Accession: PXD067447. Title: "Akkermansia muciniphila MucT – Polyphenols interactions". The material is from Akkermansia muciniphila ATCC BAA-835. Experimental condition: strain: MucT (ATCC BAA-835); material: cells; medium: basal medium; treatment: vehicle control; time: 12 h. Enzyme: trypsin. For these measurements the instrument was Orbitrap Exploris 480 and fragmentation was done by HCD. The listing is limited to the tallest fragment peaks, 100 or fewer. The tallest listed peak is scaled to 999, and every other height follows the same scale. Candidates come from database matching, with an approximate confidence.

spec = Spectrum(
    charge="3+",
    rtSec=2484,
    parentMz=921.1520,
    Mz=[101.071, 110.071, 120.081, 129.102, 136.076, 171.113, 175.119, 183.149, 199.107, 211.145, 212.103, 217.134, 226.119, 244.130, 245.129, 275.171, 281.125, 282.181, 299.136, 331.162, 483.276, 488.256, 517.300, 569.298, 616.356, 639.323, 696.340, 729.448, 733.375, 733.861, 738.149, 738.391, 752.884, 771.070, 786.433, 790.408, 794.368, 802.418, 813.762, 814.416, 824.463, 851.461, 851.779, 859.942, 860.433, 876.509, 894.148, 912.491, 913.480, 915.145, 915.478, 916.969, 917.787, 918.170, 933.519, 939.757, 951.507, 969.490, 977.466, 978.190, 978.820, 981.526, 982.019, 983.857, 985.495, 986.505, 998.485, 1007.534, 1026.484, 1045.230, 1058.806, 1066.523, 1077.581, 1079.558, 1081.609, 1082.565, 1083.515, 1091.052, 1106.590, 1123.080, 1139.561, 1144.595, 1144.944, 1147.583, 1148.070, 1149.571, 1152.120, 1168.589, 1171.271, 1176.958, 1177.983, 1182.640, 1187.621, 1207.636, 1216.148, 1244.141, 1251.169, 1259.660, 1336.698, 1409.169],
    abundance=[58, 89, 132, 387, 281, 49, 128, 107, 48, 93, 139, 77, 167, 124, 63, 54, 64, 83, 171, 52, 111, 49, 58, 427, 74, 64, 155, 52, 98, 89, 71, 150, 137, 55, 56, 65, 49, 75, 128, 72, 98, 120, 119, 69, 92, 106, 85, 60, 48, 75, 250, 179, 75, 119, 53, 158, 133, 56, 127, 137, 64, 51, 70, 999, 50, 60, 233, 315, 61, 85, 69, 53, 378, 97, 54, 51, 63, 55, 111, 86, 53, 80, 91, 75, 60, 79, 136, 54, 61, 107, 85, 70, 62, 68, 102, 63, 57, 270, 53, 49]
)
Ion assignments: {"y2": 275.171, "y4": 517.300, "y7": 824.463, "y10": 1081.609, "y11": 1182.640, "y20^2+": 1152.120, "y21^2+": 1187.621, "y22^2+": 1216.148, "y23^2+": 1259.660, "b2": 244.130, "b3": 331.162, "b13^2+": 733.861, "b14^2+": 790.408, "b18^2+": 969.490, "b20^2+": 1066.523, "b21^2+": 1123.080, "b23^2+": 1244.141, "y1-18": 129.102, "y22-17^2+": 1207.636, "b2-18": 226.119, "prec-18^3+": 915.145, "prec-17^3+": 915.478, "Q immonium": 101.071, "H immonium": 110.071, "F immonium": 120.081, "Y immonium": 136.076}
Match: DKSGAFYQNDRAIITSAVGHLLEQK - fairly confident
PTMs: none
Share of listed intensity explained: 27%
Bonds covered: 11 of 24
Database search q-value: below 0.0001